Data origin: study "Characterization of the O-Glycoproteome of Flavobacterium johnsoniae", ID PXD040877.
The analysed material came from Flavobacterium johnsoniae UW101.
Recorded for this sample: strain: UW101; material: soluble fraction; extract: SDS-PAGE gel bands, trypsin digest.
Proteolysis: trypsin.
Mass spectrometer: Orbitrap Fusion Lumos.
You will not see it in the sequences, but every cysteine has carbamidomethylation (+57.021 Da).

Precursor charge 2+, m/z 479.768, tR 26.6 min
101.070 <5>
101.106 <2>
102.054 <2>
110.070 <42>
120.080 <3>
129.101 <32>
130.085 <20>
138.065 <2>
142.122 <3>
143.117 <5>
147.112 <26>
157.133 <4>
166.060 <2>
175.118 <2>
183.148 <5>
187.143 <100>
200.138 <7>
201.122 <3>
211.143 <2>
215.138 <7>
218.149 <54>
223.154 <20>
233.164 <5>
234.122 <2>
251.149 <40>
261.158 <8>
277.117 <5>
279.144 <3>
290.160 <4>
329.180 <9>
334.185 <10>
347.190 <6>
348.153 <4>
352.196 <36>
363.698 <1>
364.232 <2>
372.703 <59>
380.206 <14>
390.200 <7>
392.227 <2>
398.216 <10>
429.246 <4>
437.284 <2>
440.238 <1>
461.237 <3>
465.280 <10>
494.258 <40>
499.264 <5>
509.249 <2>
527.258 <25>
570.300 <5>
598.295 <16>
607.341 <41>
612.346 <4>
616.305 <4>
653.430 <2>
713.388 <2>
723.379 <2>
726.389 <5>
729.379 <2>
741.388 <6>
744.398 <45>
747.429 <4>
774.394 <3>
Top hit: TIHLFEAK, 99%
Monoisotopic mass: 957.5284 Da; Intensity explained: 87%; Taxon: Flavobacterium johnsoniae; Observed mass: 957.521 Da; Order taken from the database: none
Fragment annotation: 147.112: y1; 218.149: y2; 347.190: y3; 494.258: y4; 607.341: y5; 744.398: y6; 372.703: y6^2; 429.246: y7^2; 215.138: b2; 352.196: b3; 465.280: b4; 612.346: b5; 741.388: b6; 129.101: y1-18; 130.085: y1-17; 200.138: y2-18; 201.122: y2-17; 329.180: y3-18; 726.389: y6-18; 363.698: y6-18^2; 334.185: b3-18; 723.379: b6-18; 187.143: a2; 437.284: a4; 223.154: internal IH-28; 233.164: internal LF-28; 251.149: internal IH; 261.158: internal LF; 277.117: internal FE; 348.153: internal FEA; 364.232: internal IHL; 390.200: internal LFE; 398.216: internal HLF; 461.237: internal LFEA; 527.258: internal HLFE; 101.106: immonium K; 102.054: immonium E; 110.070: immonium H; 120.080: immonium F